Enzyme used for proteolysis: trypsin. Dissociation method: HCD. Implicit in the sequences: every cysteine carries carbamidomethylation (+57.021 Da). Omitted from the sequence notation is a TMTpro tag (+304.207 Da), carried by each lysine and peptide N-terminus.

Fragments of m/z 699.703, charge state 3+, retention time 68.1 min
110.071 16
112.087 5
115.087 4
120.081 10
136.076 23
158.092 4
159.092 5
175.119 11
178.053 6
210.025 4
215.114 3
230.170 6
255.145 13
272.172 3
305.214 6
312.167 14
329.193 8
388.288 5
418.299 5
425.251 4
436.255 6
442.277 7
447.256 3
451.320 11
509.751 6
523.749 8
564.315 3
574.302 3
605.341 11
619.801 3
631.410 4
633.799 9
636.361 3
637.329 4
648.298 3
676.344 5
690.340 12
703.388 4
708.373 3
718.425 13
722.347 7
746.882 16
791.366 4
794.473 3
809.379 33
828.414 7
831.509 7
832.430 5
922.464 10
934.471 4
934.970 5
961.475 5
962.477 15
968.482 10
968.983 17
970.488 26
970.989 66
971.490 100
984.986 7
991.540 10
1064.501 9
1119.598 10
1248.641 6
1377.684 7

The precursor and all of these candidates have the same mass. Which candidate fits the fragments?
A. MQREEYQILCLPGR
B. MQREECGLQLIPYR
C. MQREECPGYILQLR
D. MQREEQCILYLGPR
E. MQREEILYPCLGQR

Answer: D, MQREEQCILYLGPR.

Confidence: 99%
Peaks accounted for:
112.087	imm R-NH3
136.076	imm Y
158.092	y1-NH3
175.119	y1
255.145	y2-NH3
272.172	y2
305.214	tag ion
312.167	y3-NH3
329.193	y3
425.251	y4-NH3
436.255	b1
442.277	y4
564.315	b2
605.341	y5
633.799	b7^2+
690.340	b8^2+
703.388	b3-NH3
718.425	y6
746.882	b9^2+
828.414	b10^2+
831.509	y7
832.430	b4-NH3
961.475	b5-NH3
991.540	y8
1119.598	y9
1248.641	y10
1377.684	y11